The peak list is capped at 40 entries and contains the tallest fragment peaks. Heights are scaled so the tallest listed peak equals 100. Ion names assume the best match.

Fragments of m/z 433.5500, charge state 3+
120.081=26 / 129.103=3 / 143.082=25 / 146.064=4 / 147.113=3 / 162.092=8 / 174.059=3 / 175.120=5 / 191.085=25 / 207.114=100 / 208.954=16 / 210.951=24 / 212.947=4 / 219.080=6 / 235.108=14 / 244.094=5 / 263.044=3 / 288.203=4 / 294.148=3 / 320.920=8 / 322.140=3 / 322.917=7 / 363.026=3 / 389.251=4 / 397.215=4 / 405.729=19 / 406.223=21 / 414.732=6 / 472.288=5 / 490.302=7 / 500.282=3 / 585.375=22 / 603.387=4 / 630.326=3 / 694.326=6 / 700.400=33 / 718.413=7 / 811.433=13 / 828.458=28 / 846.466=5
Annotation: 175.120 -> y1; 288.203 -> y2; 389.251 -> y3; 490.302 -> y4; 603.387 -> y5; 718.413 -> y6; 846.466 -> y7; 235.108 -> b2; 322.140 -> b3; 472.288 -> y4-H2O; 585.375 -> y5-H2O; 700.400 -> y6-H2O; 828.458 -> y7-H2O; 414.732 -> y7-H2O^2; 207.114 -> a2; 294.148 -> a3; 191.085 -> internal-SM-CO; 219.080 -> internal-SM; 244.094 -> internal-QD; 120.081 -> F immonium
Match: SFSMQDLTTIR
Assignment confidence: 90%
Calculated mass: 1297.6336 Da | Backbone bonds with an ion: 9 of 10 | Protein match: Receptor expression-enhancing protein 1 (REEP1, Q9H902) | Residues: 150-160 | Taxon: Homo sapiens | Precursor neutral mass: 1297.628 Da

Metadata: Sample source (organism): Homo sapiens. The protease used was trypsin. Fragmentation was carried out by HCD.